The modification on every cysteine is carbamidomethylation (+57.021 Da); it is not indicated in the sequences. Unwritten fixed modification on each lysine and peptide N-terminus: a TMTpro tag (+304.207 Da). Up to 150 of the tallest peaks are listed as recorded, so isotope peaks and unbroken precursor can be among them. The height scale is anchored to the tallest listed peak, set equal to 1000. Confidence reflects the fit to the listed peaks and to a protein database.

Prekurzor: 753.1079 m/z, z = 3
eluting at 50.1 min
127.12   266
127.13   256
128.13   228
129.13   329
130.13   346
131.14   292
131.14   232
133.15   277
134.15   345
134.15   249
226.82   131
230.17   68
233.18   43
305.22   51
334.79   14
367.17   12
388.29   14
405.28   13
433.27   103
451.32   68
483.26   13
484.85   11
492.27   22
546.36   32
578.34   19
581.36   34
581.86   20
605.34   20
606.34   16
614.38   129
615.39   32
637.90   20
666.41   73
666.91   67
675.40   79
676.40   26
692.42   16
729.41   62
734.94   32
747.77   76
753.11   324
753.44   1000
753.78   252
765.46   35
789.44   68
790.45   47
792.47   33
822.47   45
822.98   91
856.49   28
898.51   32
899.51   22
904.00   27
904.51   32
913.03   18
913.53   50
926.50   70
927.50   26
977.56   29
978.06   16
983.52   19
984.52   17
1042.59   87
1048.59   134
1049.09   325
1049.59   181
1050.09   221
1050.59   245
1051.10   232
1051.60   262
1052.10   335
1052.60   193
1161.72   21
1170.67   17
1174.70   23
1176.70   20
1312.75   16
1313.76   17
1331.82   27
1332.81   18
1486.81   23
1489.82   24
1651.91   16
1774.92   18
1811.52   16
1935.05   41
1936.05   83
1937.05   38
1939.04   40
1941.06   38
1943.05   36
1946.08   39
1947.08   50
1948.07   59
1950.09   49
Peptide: QLENHGLKDYK
Estimated probability: 99%
Modified residues: only the fixed ones; Theoretical neutral mass: 2256.3048 Da; Intensity explained: 48%; Backbone bonds with an ion: 10 of 10; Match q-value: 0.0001; Source protein: Lon protease (lon, Q6MH16); Organism: Bdellovibrio bacteriovorus
Identified fragments: 127.12 [reporter]; 127.13 [reporter]; 128.13 [reporter]; 129.13 [reporter]; 130.13 [reporter]; 131.14 [reporter]; 131.14 [reporter]; 133.15 [reporter]; 134.15 [reporter]; 134.15 [reporter]; 305.22 [cleaved tag]; 405.28 [a1]; 433.27 [b1]; 451.32 [y1]; 483.26 [b6-H2O++]; 492.27 [b6++]; 546.36 [b2]; 581.36 [y4++]; 581.86 [y4++ iso1]; 614.38 [y2]; 615.39 [y2 iso1]; 637.90 [y5++]; 666.41 [y6++]; 666.91 [y6++ iso1]; 675.40 [b3]; 676.40 [b3 iso1]; 729.41 [y3]; 734.94 [y7++]; 753.11 [parent+++]; 789.44 [b4]; 790.45 [b4 iso1]; 822.47 [b9++]; 856.49 [y9++]; 898.51 [a5]; 904.00 [b10++]; 904.51 [b10++ iso1]; 913.03 [y10++]; 926.50 [b5]; 927.50 [b5 iso1]; 983.52 [b6]; 984.52 [b6 iso1]; 1161.72 [y4]; 1331.82 [y6]

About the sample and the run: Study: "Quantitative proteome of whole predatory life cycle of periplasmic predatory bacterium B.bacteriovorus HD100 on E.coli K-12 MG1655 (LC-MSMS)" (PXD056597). The specimen is from Bdellovibrio bacteriovorus HD100. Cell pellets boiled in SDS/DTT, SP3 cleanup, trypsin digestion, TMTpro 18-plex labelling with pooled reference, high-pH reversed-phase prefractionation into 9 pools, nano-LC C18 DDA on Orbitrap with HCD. Conditions of this sample: strain: HD100 and K-12 MG1655; material: cell pellet; genotype: wild type; medium: Ca/HEPES buffer. Digestion enzyme: trypsin. Analysis was carried out on Orbitrap Fusion Lumos.